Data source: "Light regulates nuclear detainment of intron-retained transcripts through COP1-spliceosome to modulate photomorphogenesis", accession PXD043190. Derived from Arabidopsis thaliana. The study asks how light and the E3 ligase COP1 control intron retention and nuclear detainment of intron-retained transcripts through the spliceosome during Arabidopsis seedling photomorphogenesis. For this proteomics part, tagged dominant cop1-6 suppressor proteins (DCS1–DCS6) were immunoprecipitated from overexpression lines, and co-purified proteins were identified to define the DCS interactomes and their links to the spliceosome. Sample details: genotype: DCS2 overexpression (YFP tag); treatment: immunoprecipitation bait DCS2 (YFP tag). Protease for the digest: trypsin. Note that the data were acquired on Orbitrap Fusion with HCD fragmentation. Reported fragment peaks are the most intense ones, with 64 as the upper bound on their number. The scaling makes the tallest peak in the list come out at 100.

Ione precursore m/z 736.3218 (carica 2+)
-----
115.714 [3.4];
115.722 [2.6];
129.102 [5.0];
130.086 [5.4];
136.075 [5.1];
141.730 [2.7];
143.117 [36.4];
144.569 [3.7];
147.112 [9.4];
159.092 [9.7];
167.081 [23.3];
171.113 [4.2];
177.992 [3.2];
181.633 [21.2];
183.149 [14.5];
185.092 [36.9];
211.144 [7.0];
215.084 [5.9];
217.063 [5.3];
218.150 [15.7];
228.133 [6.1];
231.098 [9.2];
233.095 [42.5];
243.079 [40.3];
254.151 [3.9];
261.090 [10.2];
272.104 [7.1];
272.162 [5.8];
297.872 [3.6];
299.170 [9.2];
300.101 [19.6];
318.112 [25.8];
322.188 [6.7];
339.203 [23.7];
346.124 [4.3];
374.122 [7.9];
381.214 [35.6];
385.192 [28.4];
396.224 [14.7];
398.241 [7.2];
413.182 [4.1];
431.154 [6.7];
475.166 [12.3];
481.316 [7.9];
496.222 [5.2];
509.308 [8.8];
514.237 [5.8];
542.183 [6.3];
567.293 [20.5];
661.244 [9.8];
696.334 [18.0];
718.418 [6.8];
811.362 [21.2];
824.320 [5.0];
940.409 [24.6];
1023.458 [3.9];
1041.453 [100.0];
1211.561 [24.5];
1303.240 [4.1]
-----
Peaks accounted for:
y1: 147.112
y2: 218.150
y3: 381.214
y4: 567.293
y5: 696.334
y6: 811.362
y7: 940.409
y8: 1041.453
y10: 1211.561
b2: 261.090
b3: 318.112
y1-H2O: 129.102
y1-NH3: 130.086
b2-H2O: 243.079
b3-H2O: 300.101
b4-H2O: 413.182
b5-H2O: 514.237
a2: 233.095
internal GI-CO: 143.117
internal GI: 171.113
internal TE: 231.098
internal GIT-H2O: 254.151
internal GIT: 272.162
internal TED: 346.124
internal EDE: 374.122
internal DEW: 431.154
internal TEDE: 475.166
Y immonium: 136.075
W immonium: 159.092
Likeliest peptide: EMGITEDEWYAK
Estimated confidence: 99%
Mods: none | Formula: C65H94N14O23S | Monoisotopic mass: 1470.6337 Da | Precursor mass error: -3.2 ppm | Cleavages seen: 10 of 11